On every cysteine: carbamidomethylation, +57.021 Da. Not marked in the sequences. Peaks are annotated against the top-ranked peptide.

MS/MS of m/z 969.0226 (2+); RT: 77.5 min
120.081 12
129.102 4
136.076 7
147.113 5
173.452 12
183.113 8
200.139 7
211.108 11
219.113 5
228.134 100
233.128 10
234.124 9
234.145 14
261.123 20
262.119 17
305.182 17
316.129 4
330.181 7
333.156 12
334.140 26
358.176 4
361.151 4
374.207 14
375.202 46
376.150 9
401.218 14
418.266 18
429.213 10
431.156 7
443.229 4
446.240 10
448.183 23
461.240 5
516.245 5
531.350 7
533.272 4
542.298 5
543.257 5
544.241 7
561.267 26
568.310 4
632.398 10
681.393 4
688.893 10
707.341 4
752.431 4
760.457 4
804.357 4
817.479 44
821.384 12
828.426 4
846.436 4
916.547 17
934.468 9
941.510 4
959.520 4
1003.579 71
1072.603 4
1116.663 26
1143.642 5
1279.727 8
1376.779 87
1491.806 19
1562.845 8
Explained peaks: 120.081 imm F, 129.102 y1-18, 136.076 imm Y, 147.113 y1, 200.139 a2, 211.108 b2-17, 219.113 internal FA, 228.134 b2, 233.128 internal PY-28, 234.124 internal NF-28, 234.145 y2, 261.123 internal PY, 262.119 internal NF, 305.182 y3, 333.156 internal NFA, 334.140 internal FAD, 358.176 b3-17, 374.207 internal PYI, 375.202 b3, 376.150 internal DPY, 418.266 y4, 429.213 b4-17, 446.240 b4, 448.183 internal NFAD, 461.240 internal PYIS, 531.350 y5, 533.272 a5, 543.257 b5-18, 544.241 b5-17, 561.267 b5, 632.398 y6, 688.893 y13(2+), 760.457 y7, 804.357 b7-17, 817.479 y8, 821.384 b7, 916.547 y9, 934.468 b8, 1003.579 y10, 1116.663 y11, 1279.727 y12, 1376.779 y13, 1491.806 y14, 1562.845 y15
Call: INFADPYISVGQTILASK
Assignment confidence: 99%
Molecular formula: C89H141N21O27
From protein: Glutamine-binding periplasmic protein (SMUL_0182, A0AA86AJM3)
Location: 113-130
Order not fixed by the main ion series: I1-N2

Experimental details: Organisms in this study: Sulfurospirillum multivorans and Sulfurospirillum cavolei NBRC 109482. Cells lysed by bead mill; crude extract run briefly into SDS gel, band excised, reduced, alkylated, trypsin digested, ZipTip desalted; nano-LC C18 90 min gradient, Orbitrap Fusion DDA with HCD. Sample conditions: material: cells; extract: crude extract, short SDS gel cleanup. The digestion used trypsin. The fragmentation method was HCD, and the measurements were made on Orbitrap Fusion.